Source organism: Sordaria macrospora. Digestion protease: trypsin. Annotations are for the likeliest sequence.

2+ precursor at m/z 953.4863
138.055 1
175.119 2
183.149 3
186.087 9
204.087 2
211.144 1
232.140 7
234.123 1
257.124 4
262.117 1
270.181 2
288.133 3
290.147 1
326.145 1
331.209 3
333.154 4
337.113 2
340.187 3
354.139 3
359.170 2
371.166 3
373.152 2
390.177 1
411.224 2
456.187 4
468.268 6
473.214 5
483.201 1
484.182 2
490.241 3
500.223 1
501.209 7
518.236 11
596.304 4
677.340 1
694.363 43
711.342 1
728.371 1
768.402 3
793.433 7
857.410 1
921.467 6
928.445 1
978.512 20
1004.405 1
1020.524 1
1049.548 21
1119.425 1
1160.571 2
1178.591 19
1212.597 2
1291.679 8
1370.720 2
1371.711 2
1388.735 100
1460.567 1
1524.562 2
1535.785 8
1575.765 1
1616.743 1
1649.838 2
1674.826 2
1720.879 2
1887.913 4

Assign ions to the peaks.
* 1388.735 = y13
* 694.363 = y6
* 1049.548 = y10
* 978.512 = y9
* 1178.591 = y11
* 518.236 = b5
* 186.087 = b2
* 1535.785 = y14
* 1291.679 = y12
* 793.433 = y7
* 501.209 = b5-NH3
* 232.140 = y2
* 468.268 = y4
* 333.154 = internal ANF
* 596.304 = internal PIEAGQ
* 257.124 = b3
* 768.402 = y14²⁺
* 371.166 = b4
* 340.187 = internal PIE
* 490.241 = a5
* 331.209 = y3
* 354.139 = b4-NH3
* 183.149 = internal PI-CO
* 175.119 = y1
* 1371.711 = y13-NH3
* 1212.597 = b12
* 1649.838 = y15
* 359.170 = internal NFP
* 1370.720 = y13-H2O
* 411.224 = internal PIEA
* 1720.879 = y16
* 1160.571 = y11-H2O
* 1674.826 = b16
* 928.445 = b9
* 211.144 = internal PI
* 262.117 = internal NF
* 677.340 = y6-NH3
* 234.123 = internal NF-CO
* 711.342 = b7-NH3
* 857.410 = b8
* 500.223 = b5-H2O
* 1575.765 = b15
* 728.371 = b7

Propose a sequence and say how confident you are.
GQANFPIEAGQVPEHVGR
Assignment confidence: 0.99
Close rivals: -